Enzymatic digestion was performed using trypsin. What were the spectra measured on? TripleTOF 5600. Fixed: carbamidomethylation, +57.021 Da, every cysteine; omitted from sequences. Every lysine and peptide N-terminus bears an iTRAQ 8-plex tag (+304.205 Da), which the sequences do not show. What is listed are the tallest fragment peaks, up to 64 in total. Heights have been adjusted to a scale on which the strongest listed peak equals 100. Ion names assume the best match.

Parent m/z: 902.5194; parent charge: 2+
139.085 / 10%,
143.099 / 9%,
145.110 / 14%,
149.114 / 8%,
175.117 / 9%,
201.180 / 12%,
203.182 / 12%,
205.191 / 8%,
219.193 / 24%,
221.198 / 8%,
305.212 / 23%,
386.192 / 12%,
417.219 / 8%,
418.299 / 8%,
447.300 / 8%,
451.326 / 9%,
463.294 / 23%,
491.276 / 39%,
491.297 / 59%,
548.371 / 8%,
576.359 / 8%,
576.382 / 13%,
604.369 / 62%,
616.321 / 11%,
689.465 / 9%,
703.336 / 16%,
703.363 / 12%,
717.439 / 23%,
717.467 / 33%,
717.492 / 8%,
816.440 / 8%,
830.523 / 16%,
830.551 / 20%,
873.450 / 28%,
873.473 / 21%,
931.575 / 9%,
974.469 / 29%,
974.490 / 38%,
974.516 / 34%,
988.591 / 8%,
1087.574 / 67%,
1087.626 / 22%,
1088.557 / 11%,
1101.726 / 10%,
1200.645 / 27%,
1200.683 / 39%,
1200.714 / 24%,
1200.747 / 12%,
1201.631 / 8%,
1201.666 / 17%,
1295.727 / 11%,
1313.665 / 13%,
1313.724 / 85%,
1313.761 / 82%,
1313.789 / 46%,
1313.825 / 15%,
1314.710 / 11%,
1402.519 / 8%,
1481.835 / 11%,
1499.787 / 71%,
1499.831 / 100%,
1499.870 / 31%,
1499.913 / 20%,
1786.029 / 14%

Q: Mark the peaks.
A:
* 175.117 = y1 +R
* 417.219 = y3 +QN
* 616.321 = y5 +AQ
* 703.336 = y6 +S
* 816.440 = y7 +I
* 873.450 = y8 +G
* 974.490 = y9 +T
* 1087.574 = y10 +L
* 1200.683 = y11 +L
* 1313.761 = y12 +L
* 491.297 = b1 +W
* 604.369 = b2 +L
* 717.467 = b3 +L
* 830.551 = b4 +L
* 931.575 = b5 +T
* 1295.727 = y12-H2O
* 463.294 = a1
* 576.382 = a2
* 689.465 = a3
* 305.212 = cleaved tag

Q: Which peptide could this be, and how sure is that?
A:
1. WLLLTGISAQQNR, 0.99

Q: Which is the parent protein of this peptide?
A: Clathrin heavy chain (CLTC, A0ABI7Z5T9), residues 164 to 176.

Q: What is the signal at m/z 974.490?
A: m/z 974.490 is due to y9, that is, the last 9 residues (TGISAQQNR), charge 1+.